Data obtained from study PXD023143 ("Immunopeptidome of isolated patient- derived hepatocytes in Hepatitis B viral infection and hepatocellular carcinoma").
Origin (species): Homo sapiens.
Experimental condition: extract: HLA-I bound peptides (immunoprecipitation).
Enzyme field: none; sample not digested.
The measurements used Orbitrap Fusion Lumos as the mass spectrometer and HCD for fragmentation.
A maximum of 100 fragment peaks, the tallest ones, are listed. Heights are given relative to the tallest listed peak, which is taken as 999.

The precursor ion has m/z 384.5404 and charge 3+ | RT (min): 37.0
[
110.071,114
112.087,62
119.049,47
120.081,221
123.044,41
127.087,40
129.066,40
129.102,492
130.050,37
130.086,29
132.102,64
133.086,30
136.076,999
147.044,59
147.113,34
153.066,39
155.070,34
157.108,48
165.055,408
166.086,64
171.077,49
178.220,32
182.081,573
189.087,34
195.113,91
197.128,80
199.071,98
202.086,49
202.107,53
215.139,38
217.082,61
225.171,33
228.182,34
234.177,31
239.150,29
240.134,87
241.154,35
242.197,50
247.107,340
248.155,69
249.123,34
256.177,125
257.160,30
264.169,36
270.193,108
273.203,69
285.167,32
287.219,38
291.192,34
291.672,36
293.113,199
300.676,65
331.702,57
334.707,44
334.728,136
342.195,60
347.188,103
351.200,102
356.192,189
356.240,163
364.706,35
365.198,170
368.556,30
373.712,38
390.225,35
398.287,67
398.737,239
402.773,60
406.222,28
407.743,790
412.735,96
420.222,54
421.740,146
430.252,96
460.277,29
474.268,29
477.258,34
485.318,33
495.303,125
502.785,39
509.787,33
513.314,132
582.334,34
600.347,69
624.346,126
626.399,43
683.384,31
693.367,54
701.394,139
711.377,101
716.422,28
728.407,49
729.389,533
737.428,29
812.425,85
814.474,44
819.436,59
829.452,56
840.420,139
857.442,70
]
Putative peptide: RVKESEIQY - high
Calculated monoisotopic mass: 1150.5982 Da | Error: +1.0 ppm | Matched intensity: 41% | Cleavages seen: 6 of 8 | Source protein: Myosin phosphatase Rho-interacting protein (MPRIP, Q6WCQ1) | Protein positions: 907-915 | Protein's organism: Homo sapiens | Neutral mass: 1150.599 Da | Order taken from the database: R1-V2, K3-E4
Interpreted peaks: 182.081 y1 +Y; 256.177 b2 +RV; 513.314 b4 +KE; 257.160 b4^2+; 600.347 b5 +S; 300.676 b5^2+; 729.389 b6 +E; 365.198 b6^2+; 421.740 b7^2+ +I; 293.113 y2-17; 239.150 b2-17; 120.081 b2-17^2+; 495.303 b4-18; 248.155 b4-18^2+; 582.334 b5-18; 291.672 b5-18^2+; 711.377 b6-18; 356.192 b6-18^2+; 412.735 b7-18^2+; 477.258 b8-17^2+; 228.182 a2; 485.318 a4; 701.394 a6; 112.087 immonium R-17; 136.076 immonium Y